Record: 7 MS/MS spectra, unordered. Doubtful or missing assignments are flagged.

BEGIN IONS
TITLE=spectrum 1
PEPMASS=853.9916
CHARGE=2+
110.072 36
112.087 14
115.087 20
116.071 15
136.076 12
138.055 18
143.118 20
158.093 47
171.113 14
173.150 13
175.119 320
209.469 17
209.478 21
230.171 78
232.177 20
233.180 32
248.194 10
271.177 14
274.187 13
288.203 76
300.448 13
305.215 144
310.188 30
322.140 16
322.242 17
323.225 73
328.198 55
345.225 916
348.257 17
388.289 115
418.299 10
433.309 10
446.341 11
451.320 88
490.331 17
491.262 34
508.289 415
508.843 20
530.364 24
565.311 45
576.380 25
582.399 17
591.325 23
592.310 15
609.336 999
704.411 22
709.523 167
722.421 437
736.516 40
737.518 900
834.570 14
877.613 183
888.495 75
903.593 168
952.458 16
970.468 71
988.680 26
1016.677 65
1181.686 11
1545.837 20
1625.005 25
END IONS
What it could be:
* [TMTpro]-K[TMTpro]PC[Trioxidation]ITYGLR - 0.90
Calculated monoisotopic mass: 1705.9682 Da
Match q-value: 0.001
From protein: Cytosolic non-specific dipeptidase (CNDP2, Q96KP4)
Protein positions: 203-211
Fragment ions: 609.336 [y5+] | 345.225 [y3+] | 737.518 [b1+] | 722.421 [y6+] | 508.289 [y4+] | 175.119 [y1+] | 709.523 [a1+] | 305.215 [tag ion] | 288.203 [y2+] | 970.468 [y8+] | 328.198 [y3-NH3+] | 158.093 [y1-NH3+] | 491.262 [y4-NH3+] | 591.325 [y5-H2O+] | 704.411 [y6-H2O+] | 143.118 [internal GL-CO] | 322.140 [internal TYG] | 952.458 [y8-H2O+] | 592.310 [y5-NH3+] | 834.570 [b2+] | 112.087 [imm(R-NH3)] | 171.113 [internal GL] | 271.177 [y2-NH3+] | 136.076 [imm(Y)] | 1181.686 [b5-H2O+]

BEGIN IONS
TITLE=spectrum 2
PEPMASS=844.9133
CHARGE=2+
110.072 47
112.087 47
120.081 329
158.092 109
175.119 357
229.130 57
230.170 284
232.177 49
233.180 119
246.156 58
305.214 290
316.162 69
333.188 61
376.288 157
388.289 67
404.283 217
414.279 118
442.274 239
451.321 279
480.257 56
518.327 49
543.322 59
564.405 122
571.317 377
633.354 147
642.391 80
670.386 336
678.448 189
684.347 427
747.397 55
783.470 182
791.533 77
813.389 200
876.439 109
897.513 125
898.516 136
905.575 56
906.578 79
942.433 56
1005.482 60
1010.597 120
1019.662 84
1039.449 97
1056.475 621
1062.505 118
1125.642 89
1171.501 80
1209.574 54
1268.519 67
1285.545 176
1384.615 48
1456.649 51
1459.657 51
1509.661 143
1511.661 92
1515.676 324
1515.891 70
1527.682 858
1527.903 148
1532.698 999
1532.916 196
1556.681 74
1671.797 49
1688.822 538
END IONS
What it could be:
* [TMTpro]-VNDNEEGFFSAR - 0.99
Calculated monoisotopic mass: 1687.8127 Da
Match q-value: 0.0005
From protein: Fibrinogen beta chain (FGB, P02675)
Protein positions: 33-44
Fragment ions: 1056.475 [y9+] | 1688.822 [prec+] | 684.347 [y6+] | 175.119 [y1+] | 120.081 [imm(F)] | 305.214 [tag ion] | 404.283 [b1+] | 813.389 [y7+] | 1285.545 [y11+] | 376.288 [a1+] | 633.354 [b3+] | 1062.505 [b7+] | 876.439 [b5+] | 158.092 [y1-NH3+] | 1039.449 [y9-NH3+] | 1171.501 [y10+] | 316.162 [y3-NH3+] | 1268.519 [y11-NH3+] | 333.188 [y3+] | 1005.482 [b6+] | 246.156 [y2+] | 229.130 [y2-NH3+] | 942.433 [y8+] | 480.257 [y4+] | 747.397 [b4+] | 1209.574 [b8+] | 518.327 [b2+] | 112.087 [imm(R-NH3)]

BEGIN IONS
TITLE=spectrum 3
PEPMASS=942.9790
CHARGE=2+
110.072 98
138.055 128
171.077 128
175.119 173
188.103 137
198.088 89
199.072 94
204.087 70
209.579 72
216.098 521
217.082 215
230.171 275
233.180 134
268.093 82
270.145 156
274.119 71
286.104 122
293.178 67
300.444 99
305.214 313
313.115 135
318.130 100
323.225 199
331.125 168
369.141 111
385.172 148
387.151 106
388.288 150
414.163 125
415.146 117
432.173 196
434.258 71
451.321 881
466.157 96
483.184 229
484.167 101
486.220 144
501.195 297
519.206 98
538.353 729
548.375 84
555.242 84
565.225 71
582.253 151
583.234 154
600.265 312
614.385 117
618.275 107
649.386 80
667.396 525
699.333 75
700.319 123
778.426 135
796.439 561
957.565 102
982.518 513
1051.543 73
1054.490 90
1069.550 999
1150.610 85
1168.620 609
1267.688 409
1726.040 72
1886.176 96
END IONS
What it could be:
* NTDTSVVVSWEESK[TMTpro] - 0.99
Calculated monoisotopic mass: 1883.9437 Da
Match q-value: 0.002
From protein: Myomesin-1 (MYOM1, P52179)
Protein positions: 750-763
Fragment ions: 1069.550 [y6+] | 451.321 [y1+] | 538.353 [y2+] | 1168.620 [y7+] | 796.439 [y4+] | 667.396 [y3+] | 216.098 [b2+] | 982.518 [y5+] | 1267.688 [y8+] | 305.214 [tag ion] | 600.265 [b6-H2O+] | 501.195 [b5-H2O+] | 217.082 [internal TD] | 432.173 [b4+] | 331.125 [b3+] | 188.103 [a2+] | 778.426 [y4-H2O+] | 313.115 [b3-H2O+] | 414.163 [b4-H2O+] | 700.319 [b7-NH3+] | 415.146 [b4-NH3+] | 618.275 [b6+] | 318.130 [internal TDT] | 519.206 [b5+] | 199.072 [b2-NH3+] | 198.088 [b2-H2O+] | 1150.610 [y7-H2O+] | 649.386 [y3-H2O+] | 699.333 [b7-H2O+] | 1051.543 [y6-H2O+] | 274.119 [internal SW]

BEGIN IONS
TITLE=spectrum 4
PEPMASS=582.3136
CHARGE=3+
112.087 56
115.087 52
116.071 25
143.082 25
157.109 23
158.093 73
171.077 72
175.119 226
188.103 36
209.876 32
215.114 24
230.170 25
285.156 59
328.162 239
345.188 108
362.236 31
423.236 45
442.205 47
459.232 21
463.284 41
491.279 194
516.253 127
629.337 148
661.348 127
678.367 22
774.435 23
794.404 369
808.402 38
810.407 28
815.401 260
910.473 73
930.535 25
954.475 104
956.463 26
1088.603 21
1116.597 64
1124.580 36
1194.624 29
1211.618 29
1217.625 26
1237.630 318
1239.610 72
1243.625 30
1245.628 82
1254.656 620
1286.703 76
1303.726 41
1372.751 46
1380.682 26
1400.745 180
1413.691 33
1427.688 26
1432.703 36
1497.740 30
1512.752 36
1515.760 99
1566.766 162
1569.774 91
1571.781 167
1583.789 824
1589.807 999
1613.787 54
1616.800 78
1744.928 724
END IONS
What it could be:
* [TMTpro]-GEP[Oxidation]GLRGEIGNP[Oxidation]GR - 0.75
* something unlisted - 0.25
Fragment ions: 1744.928 [prec+] | 1254.656 [y12+] | 1237.630 [y12-NH3+] | 815.401 [y8+] | 328.162 [y3-NH3+] | 175.119 [y1+] | 491.279 [b2+] | 1400.745 [b11+] | 629.337 [y6+] | 516.253 [y5+] | 661.348 [b4+] | 345.188 [y3+] | 954.475 [y9-NH3+] | 1286.703 [b10+] | 158.093 [y1-NH3+] | 1116.597 [b8+] | 285.156 [internal IGN] | 112.087 [imm(R-NH3)] | 442.205 [y4-NH3+] | 1372.751 [a11+] | 463.284 [a2+] | 1124.580 [y11-NH3+] | 362.236 [b1+] | 930.535 [b6+] | 215.114 [y2-NH3+] | 157.109 [y1-H2O+] | 774.435 [b5+] | 459.232 [y4+] | 1088.603 [a8+]

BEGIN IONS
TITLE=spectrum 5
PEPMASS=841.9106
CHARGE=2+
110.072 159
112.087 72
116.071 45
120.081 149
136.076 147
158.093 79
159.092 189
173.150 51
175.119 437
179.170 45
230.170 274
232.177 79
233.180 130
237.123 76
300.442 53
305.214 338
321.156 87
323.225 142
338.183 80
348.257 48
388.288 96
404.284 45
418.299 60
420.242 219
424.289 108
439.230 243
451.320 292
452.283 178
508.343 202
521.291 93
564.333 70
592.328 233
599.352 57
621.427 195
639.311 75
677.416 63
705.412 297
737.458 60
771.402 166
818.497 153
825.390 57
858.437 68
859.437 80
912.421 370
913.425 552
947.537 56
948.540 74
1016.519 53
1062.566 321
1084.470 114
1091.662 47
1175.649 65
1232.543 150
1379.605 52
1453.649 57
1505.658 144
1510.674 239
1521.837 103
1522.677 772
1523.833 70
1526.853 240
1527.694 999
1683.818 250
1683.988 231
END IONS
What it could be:
* [TMTpro]-FFGN[Deamidated]SWAETYR - 0.99
Calculated monoisotopic mass: 1681.8061 Da
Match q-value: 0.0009
From protein: Aflatoxin B1 aldehyde reductase member 2 (AKR7A2, O43488)
Protein positions: 251-261
Fragment ions: 175.119 [y1+] | 912.421 [y7+] | 305.214 [tag ion] | 439.230 [y3+] | 159.092 [imm(W)] | 452.283 [b1+] | 771.402 [b4+] | 120.081 [imm(F)] | 136.076 [imm(Y)] | 1084.470 [y9+] | 424.289 [a1+] | 321.156 [y2-NH3+] | 338.183 [y2+] | 158.093 [y1-NH3+] | 639.311 [y5+] | 112.087 [imm(R-NH3)] | 858.437 [b5+] | 599.352 [b2+] | 825.390 [y6+]

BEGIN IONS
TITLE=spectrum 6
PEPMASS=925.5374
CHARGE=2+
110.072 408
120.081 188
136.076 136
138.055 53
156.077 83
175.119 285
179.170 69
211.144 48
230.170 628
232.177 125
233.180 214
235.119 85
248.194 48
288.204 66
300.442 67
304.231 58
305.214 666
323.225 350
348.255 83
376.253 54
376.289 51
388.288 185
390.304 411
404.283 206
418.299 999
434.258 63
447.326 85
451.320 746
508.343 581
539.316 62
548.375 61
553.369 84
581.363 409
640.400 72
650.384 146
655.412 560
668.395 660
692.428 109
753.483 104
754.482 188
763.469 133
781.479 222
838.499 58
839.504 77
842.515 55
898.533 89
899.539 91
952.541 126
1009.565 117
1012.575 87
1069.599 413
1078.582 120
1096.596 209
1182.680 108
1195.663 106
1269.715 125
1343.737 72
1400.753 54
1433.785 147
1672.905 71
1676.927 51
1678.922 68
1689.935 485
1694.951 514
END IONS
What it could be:
* [TMTpro]-LYSIGNGSVFGK[TMTpro] - 0.99
Calculated monoisotopic mass: 1849.0595 Da
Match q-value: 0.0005
From protein: Malate dehydrogenase, cytoplasmic (MDH1, P40925)
Protein positions: 21-32
Fragment ions: 418.299 [b1+] | 451.320 [y1+] | 305.214 [tag ion] | 668.395 [b3+] | 508.343 [y2+] | 655.412 [y3+] | 1069.599 [y8+] | 390.304 [a1+] | 581.363 [b2+] | 781.479 [b4+] | 1096.596 [b8+] | 754.482 [y4+] | 120.081 [imm(F)] | 650.384 [b3-H2O+] | 136.076 [imm(Y)] | 763.469 [b4-H2O+] | 952.541 [b6+] | 1269.715 [y10+] | 1078.582 [b8-H2O+] | 1009.565 [b7+] | 1182.680 [y9+] | 1195.663 [b9+] | 753.483 [a4+] | 899.539 [y6+ isotope] | 898.533 [y6+] | 1012.575 [y7+] | 553.369 [a2+] | 640.400 [a3+] | 838.499 [b5+]

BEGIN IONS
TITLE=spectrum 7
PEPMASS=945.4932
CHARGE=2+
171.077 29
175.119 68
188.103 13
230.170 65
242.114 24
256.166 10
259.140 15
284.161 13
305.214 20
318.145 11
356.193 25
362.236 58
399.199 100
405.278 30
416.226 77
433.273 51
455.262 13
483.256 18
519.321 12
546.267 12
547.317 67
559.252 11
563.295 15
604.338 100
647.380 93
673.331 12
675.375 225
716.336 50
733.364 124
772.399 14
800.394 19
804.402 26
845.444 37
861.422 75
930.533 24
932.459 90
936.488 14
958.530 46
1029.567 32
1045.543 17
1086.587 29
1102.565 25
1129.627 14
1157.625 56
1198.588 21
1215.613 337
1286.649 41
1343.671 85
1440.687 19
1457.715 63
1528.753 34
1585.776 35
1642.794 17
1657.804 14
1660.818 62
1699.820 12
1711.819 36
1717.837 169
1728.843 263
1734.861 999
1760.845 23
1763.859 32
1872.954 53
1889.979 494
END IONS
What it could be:
* [TMTpro]-GANGAP[Oxidation]GIAGAP[Oxidation]GFP[Oxidation]GAR - 0.75
* something unlisted - 0.25
Fragment ions: 1889.979 [prec+] | 1215.613 [y13+] | 675.375 [b5+] | 733.364 [y7+] | 399.199 [y4-NH3+] | 604.338 [b4+] | 647.380 [a5+] | 932.459 [y10+] | 1343.671 [y15+] | 416.226 [y4+] | 861.422 [y9+] | 175.119 [y1+] | 547.317 [b3+] | 1457.715 [y16+] | 362.236 [b1+] | 1157.625 [b11+] | 433.273 [b2+] | 716.336 [y7-NH3+] | 958.530 [b8+] | 1286.649 [y14+] | 845.444 [b7+] | 1528.753 [y17+] | 1029.567 [b9+] | 405.278 [a2+] | 1086.587 [b10+] | 171.077 [internal P[Oxidation]G] | 804.402 [y8+] | 1102.565 [y12+] | 930.533 [a8+] | 242.114 [internal GAP[Oxidation]] | 1198.588 [y13-NH3+] | 305.214 [tag ion] | 1440.687 [y16-NH3+] | 483.256 [internal P[Oxidation]GIAGA] | 1045.543 [y11+] | 563.295 [y5+] | 1129.627 [a11+] | 936.488 [prec-H2O++] | 284.161 [internal P[Oxidation]GI] | 519.321 [a3+] | 546.267 [y5-NH3+] | 559.252 [internal P[Oxidation]GFP[Oxidation]GA] | 318.145 [internal P[Oxidation]GF]

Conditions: The sample was taken from Homo sapiens. Heart tissue reduced/alkylated (TCEP, chloroacetamide), SP3 Lys-C/trypsin digestion, TiO2 then Fe-NTA phosphopeptide enrichment, TMTpro labelling, high-pH reversed-phase fractionation into 12 fractions, nanoLC C18 on Q Exactive HF-X, DDA top15 HCD. Protease: trypsin. Source instrument: Q Exactive HF-X. The software merged each recognised isotope cluster into one peak at charge 1.